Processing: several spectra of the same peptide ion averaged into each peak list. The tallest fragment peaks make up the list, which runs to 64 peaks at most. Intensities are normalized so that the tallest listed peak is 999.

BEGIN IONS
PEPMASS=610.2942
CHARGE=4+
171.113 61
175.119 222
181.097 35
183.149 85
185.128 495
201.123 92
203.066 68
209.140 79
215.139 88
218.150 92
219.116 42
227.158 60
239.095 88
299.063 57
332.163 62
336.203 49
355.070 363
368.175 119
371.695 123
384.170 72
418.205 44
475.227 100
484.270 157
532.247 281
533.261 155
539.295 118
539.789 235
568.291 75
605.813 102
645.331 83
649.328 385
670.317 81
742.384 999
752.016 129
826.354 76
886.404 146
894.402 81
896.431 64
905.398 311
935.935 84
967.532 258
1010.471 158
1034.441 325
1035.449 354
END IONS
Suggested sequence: ALM(+15.99)VHVGGDNMSDQPKPLGGGGER
Conf.: 0.99
Elemental formula: C100H164N32O35S2
Matched intensity: 64%
Cleavages seen: 16 of 23
Ions assigned: 175.119 [y1] | 181.097 [y3^2] | 418.205 [y4] | 475.227 [y5] | 532.247 [y6] | 645.331 [y7] | 742.384 [y8] | 371.695 [y8^2] | 967.532 [y10] | 484.270 [y10^2] | 605.813 [y12^2] | 649.328 [y13^2] | 886.404 [y18^2] | 935.935 [y19^2] | 752.016 [y22^3] | 185.128 [b2] | 332.163 [b3] | 568.291 [b5] | 896.431 [b9] | 1010.471 [b10] | 539.295 [y11-H2O^2] | 539.789 [y11-NH3^2] | 171.113 [internal LG] | 203.066 [internal SD] | 336.203 [internal VHV] | 384.170 [internal M(+15.99)VH]

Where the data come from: Sample species: Escherichia coli. MS2 fragmentation method: HCD.